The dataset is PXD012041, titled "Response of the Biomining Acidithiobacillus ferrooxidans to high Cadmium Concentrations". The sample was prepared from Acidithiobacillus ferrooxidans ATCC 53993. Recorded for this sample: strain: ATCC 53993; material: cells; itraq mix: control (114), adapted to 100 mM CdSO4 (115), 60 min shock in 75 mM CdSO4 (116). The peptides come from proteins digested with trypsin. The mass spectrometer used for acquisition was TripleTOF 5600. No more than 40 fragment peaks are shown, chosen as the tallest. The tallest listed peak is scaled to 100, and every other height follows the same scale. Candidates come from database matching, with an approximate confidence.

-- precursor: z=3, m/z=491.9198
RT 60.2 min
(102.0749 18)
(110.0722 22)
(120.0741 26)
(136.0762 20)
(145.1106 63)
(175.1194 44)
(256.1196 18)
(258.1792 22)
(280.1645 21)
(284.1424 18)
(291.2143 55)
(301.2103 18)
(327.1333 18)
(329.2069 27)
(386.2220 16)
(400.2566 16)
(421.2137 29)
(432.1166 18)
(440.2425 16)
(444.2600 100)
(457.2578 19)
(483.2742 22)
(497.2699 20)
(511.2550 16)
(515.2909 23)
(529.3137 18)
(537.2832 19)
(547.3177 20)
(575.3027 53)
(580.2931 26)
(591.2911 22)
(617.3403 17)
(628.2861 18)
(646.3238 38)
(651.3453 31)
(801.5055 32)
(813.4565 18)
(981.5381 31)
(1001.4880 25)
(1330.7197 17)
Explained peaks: imm H 110.0722, intact tag 145.1106, y(1) 175.1194, y(4) 440.2425, b(3) 444.2600, y(5) 497.2699, b(4) 575.3027
Assignment: (+144.10)-IADMALAM(+15.99)GHGAR, more likely than not, 80%; or (+144.10)-IADM(+15.99)ALAMGHGAR, less likely, 10%
The peaks do not settle the modification site.